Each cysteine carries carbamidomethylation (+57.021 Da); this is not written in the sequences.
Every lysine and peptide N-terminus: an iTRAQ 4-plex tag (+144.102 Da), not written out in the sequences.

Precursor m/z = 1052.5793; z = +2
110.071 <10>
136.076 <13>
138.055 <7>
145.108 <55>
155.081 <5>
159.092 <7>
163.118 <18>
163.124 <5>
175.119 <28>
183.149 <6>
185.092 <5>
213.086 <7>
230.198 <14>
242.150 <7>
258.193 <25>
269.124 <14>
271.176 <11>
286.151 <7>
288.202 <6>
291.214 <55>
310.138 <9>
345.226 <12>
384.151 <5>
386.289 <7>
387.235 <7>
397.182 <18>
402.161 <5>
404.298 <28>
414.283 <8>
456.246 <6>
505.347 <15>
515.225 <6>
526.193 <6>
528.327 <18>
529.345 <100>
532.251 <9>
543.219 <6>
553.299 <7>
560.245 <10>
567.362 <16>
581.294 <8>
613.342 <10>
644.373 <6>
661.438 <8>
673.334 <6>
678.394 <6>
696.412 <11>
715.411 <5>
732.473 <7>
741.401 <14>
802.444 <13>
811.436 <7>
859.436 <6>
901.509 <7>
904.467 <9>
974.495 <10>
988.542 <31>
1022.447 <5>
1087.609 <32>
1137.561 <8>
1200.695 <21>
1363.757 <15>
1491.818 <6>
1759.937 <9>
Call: ISPGNQYIVSVSADGAILR 99%
Modified residues: only the fixed ones | Chemical formula: C90[13C]3H154N25[15N]O29 | Precursor mass error: -0.3 ppm | Share of listed intensity explained: 59% | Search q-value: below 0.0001 | Protein: Cilia- and flagella-associated protein 52 (Cfap52, Q5F201) | Residues: 595-613 | Protein's organism: Mus musculus | Measured neutral mass: 2103.144 Da
What each peak is: 529.345 [y5], 145.108 [intact tag], 1087.609 [y11], 988.542 [y10], 175.119 [y1], 258.193 [b1], 1200.695 [y12], 397.182 [int(PGNQ)], 1363.757 [y13], 230.198 [a1], 741.401 [b6], 269.124 [int(PGN)], 136.076 [Y immonium], 802.444 [y8], 345.226 [b2], 271.176 [y2-NH3], 613.342 [b5], 560.245 [int(PGNQY)], 904.467 [b7], 1759.937 [y17], 414.283 [a3], 901.509 [y9], 242.150 [int(GAI)], 1491.818 [y14], 673.334 [int(PGNQYI)], 644.373 [y6], 288.202 [y2], 155.081 [int(PG)], 715.411 [y7], 185.092 [int(SP)]

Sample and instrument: Sample: Mus musculus. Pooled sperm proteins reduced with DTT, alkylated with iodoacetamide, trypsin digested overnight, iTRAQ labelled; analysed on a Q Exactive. Sample details: material: sperm; itraq mix: Cmtm4 knockout and wild type. Proteins were subjected to digestion with trypsin. Instrument used: Q Exactive.